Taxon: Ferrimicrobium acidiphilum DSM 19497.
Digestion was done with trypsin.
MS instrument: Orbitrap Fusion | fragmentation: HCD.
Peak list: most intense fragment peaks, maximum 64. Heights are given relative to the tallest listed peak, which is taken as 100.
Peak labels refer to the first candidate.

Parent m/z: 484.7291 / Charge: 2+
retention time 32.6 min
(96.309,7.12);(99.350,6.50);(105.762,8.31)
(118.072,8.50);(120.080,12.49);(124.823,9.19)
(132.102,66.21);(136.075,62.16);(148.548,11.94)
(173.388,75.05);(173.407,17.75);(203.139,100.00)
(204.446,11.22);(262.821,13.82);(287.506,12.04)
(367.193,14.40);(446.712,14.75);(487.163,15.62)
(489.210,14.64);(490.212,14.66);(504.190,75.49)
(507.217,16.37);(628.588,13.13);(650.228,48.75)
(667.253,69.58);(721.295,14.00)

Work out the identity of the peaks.
132.10 y1, 136.08 imm. Y, 203.14 y2, 487.16 b5-NH3, 504.19 b5, 650.23 b6-NH3, 667.25 b6

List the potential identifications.
C[+57.0215]SAANYVAL
Reliability: firm, 98%
Alternatives: none in contention

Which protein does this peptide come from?
Lipoprotein LpqB (FEAC_19450, A0A0D8FST7), residues 211 to 219.

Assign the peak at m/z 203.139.
The peak at m/z 203.139 belongs to y2, i.e. the last 2 residues (AL), charge 1+.

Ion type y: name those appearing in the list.
y1 and y2.